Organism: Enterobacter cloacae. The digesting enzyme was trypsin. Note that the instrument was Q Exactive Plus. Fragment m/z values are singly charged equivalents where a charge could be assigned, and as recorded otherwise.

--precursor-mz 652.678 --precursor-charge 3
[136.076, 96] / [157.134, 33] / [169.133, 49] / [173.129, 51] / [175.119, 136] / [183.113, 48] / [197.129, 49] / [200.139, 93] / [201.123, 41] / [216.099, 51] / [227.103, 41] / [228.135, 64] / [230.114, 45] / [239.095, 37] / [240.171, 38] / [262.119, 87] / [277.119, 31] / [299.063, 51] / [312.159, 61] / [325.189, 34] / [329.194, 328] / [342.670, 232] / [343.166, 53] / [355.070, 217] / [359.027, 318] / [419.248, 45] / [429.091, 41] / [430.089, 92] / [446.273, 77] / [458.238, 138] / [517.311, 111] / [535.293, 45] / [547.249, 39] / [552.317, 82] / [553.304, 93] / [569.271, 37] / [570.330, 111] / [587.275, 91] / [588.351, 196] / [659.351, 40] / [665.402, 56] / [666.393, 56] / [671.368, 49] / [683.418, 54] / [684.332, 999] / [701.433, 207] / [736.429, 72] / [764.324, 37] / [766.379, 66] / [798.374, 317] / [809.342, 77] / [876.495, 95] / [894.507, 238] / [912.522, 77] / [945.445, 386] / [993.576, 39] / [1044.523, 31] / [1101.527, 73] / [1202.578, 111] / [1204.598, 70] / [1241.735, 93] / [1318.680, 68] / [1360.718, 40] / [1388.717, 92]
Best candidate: QVLTQIATGVFNPEEPGR
Estimated probability: 99%
Molecular formula: C86H138N24O28; Theoretical neutral mass: 1955.0112 Da; Intensity explained: 59%; Bond coverage: 13 of 17; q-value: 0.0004; Measured neutral mass: 1955.012 Da; Order not shown by the fragments: Q1-V2, L3-Q5, P16-G17
Annotation: 684.33 (y_6+) | 945.45 (y_8+) | 329.19 (y_3+) | 798.37 (y_7+) | 894.51 (b_9-H2O+) | 342.67 (y_6++) | 458.24 (y_4+) | 175.12 (y_1+) | 570.33 (b_5+) | 1202.58 (y_11+) | 553.30 (b_5-NH3+) | 200.14 (a_2+) | 587.28 (y_5+) | 262.12 (internal FN) | 552.32 (b_5-H2O+) | 912.52 (b_9+) | 1101.53 (y_10+) | 736.43 (b_7-H2O+) | 228.14 (b_2+) | 666.39 (b_6-NH3+) | 665.40 (b_6-H2O+) | 683.42 (b_6+) | 230.11 (internal TQ) | 227.10 (internal PE) | 993.58 (b_10-H2O+) | 569.27 (y_5-H2O+) | 1044.52 (y_9+)